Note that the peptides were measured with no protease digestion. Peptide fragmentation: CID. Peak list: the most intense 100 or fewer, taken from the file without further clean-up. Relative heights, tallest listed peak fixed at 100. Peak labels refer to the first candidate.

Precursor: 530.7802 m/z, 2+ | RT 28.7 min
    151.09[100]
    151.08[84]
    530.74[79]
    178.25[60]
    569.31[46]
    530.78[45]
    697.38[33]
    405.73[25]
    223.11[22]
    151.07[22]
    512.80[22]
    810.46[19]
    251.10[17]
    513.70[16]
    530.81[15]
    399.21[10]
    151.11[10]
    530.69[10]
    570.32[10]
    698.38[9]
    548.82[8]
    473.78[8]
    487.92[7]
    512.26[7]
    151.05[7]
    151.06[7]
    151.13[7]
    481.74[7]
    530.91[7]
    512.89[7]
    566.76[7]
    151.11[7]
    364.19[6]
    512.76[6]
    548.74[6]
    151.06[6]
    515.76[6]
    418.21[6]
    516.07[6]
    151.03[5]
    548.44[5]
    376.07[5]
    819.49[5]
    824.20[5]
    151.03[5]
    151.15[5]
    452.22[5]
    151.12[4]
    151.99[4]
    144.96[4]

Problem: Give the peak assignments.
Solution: 223.11 a2 | 251.10 b2 | 364.19 b3 | 399.21 y3 | 405.73 y7^2 | 530.78 precursor^2 | 569.31 y5 | 570.32 y5 13C | 697.38 y6 | 698.38 y6 13C | 810.46 y7

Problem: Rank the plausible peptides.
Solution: SYIQGLSHR
Confidence: firm
Close rivals: -